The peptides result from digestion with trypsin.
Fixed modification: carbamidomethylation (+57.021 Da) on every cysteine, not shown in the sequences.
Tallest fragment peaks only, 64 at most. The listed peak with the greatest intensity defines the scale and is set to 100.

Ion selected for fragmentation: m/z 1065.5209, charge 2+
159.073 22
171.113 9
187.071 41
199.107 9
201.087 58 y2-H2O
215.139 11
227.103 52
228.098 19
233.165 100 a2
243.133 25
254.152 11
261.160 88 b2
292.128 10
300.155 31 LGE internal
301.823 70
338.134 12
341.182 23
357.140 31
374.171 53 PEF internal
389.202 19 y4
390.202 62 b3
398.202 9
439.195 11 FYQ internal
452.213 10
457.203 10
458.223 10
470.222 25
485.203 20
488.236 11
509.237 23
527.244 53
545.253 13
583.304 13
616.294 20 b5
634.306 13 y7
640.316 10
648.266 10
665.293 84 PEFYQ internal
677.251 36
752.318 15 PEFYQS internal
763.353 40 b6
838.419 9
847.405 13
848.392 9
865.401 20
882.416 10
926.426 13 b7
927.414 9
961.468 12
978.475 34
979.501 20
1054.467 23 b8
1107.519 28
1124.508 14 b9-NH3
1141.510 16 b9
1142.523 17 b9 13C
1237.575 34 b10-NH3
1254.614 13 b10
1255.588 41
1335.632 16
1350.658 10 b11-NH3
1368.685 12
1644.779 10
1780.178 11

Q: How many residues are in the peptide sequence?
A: It has 19 residues.

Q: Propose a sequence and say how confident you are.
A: FLEPEFYQSLIESGTLGEA
Confidence: 99%

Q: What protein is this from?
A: Tr-type G domain-containing protein (SMACR_05788, A0A8S8ZHF0), residues 967 to 985.

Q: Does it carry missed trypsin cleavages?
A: Missed sites: 0.